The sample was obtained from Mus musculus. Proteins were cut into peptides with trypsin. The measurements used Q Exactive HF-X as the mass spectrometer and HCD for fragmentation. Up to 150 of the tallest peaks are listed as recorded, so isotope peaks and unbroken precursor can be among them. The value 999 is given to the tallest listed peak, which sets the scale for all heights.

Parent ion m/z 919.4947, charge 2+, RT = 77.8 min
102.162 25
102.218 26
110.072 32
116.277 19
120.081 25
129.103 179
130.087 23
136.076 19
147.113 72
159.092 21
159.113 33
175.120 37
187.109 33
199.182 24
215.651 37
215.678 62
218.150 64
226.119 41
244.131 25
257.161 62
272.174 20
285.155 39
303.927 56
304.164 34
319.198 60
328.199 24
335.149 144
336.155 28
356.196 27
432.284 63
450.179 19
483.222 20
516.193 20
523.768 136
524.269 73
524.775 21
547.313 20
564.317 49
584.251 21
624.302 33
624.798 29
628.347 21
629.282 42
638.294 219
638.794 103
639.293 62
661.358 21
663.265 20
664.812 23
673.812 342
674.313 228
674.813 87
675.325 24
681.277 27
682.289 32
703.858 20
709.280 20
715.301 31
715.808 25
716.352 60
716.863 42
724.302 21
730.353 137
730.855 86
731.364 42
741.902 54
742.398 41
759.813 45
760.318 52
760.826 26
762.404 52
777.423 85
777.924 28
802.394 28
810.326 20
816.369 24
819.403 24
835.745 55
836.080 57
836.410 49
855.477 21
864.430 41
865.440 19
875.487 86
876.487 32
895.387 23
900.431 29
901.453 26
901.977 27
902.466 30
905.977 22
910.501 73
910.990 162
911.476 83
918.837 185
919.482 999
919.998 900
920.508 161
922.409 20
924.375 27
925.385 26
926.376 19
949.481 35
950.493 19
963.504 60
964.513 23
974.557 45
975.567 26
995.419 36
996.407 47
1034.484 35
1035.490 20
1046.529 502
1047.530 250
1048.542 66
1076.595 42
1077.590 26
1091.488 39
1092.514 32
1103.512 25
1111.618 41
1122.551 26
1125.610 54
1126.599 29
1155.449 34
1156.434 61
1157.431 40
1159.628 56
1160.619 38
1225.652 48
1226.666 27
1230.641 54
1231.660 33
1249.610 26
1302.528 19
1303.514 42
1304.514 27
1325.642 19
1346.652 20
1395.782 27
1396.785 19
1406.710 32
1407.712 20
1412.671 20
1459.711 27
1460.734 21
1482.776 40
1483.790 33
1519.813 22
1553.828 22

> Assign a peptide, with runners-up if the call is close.
AGGVASGLNHVLTNDLTAK
Confidence: firm, 99%

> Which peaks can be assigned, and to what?
147.11 = y1; 218.15 = y2; 319.20 = y3; 432.28 = y4; 547.31 = y5; 661.36 = y6; 762.40 = y7; 875.49 = y8; 974.56 = y9; 1111.62 = y10; 1225.65 = y11; 1395.78 = y13; 1482.78 = y14; 741.90 = y14++; 1553.83 = y15; 777.42 = y15++; 855.48 = y17++; 285.16 = b4; 356.20 = b5; 864.43 = b10; 963.50 = b11; 1076.60 = b12; 1406.71 = b15; 703.86 = b15++; 1519.81 = b16; 129.10 = y1-H2O; 130.09 = y1-NH3; 1159.63 = b13-H2O; 802.39 = b17-NH3++; 257.16 = a4; 328.20 = a5; 910.50 = precursor-H2O++; 910.99 = precursor-NH3++; 110.07 = imm(H); 742.40 = y14++ iso1; 777.92 = y15++ iso1; 865.44 = b10 iso1; 876.49 = y8 iso1; 964.51 = b11 iso1; 975.57 = y9 iso1; 1077.59 = b12 iso1; 1226.67 = y11 iso1; 1396.79 = y13 iso1; 1407.71 = b15 iso1; 1483.79 = y14 iso1